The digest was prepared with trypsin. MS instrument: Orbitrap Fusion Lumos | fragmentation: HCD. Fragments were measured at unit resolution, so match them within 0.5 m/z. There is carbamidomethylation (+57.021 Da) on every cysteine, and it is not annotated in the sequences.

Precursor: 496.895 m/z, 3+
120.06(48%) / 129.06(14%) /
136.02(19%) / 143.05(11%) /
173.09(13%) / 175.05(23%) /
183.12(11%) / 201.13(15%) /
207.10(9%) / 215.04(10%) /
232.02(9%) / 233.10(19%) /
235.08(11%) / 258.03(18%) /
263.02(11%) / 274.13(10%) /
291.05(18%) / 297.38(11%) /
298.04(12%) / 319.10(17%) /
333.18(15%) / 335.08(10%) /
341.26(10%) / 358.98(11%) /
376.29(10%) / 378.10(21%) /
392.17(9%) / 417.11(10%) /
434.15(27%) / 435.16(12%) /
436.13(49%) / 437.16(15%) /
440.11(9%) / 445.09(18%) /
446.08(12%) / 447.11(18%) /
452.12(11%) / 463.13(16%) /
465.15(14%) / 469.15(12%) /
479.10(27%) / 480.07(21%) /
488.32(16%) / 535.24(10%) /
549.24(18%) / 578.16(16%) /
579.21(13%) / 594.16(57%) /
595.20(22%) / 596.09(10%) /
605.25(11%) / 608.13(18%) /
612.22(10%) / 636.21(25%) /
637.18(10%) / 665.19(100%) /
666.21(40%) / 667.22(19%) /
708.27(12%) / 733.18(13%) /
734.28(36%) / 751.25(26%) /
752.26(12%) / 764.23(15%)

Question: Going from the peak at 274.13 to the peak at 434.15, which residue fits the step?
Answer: gap=160.02; residue=cysteine (C) with carbamidomethylation; residue mass=160.03

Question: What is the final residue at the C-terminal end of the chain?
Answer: It is arginine (R).

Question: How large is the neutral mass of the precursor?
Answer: 1487.663 Da = 3 × (m/z − 1.00728).

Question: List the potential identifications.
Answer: ISFDDFVACCVR, high, 99%

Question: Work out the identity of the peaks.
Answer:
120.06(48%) [imm F] / 129.06(14%) [?] /
136.02(19%) [?] / 143.05(11%) [?] /
173.09(13%) [a2] / 175.05(23%) [y1] /
183.12(11%) [?] / 201.13(15%) [b2] /
207.10(9%) [?] / 215.04(10%) [?] /
232.02(9%) [?] / 233.10(19%) [?] /
235.08(11%) [?] / 258.03(18%) [?] /
263.02(11%) [?] / 274.13(10%) [y2] /
291.05(18%) [?] / 297.38(11%) [?] /
298.04(12%) [?] / 319.10(17%) [?] /
333.18(15%) [?] / 335.08(10%) [?] /
341.26(10%) [?] / 358.98(11%) [?] /
376.29(10%) [?] / 378.10(21%) [?] /
392.17(9%) [?] / 417.11(10%) [y3-NH3] /
434.15(27%) [y3] / 435.16(12%) [?] /
436.13(49%) [?] / 437.16(15%) [?] /
440.11(9%) [?] / 445.09(18%) [b4-H2O] /
446.08(12%) [?] / 447.11(18%) [?] /
452.12(11%) [?] / 463.13(16%) [b4] /
465.15(14%) [?] / 469.15(12%) [?] /
479.10(27%) [?] / 480.07(21%) [?] /
488.32(16%) [?] / 535.24(10%) [?] /
549.24(18%) [?] / 578.16(16%) [b5] /
579.21(13%) [?] / 594.16(57%) [y4] /
595.20(22%) [y4 isotope] / 596.09(10%) [?] /
605.25(11%) [?] / 608.13(18%) [b10²⁺] /
612.22(10%) [?] / 636.21(25%) [?] /
637.18(10%) [?] / 665.19(100%) [y5] /
666.21(40%) [y5 isotope] / 667.22(19%) [?] /
708.27(12%) [?] / 733.18(13%) [?] /
734.28(36%) [?] / 751.25(26%) [?] /
752.26(12%) [?] / 764.23(15%) [y6]

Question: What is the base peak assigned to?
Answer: At m/z 665.19: y5, corresponding to the last 5 residues (ACCVR), charge 1+.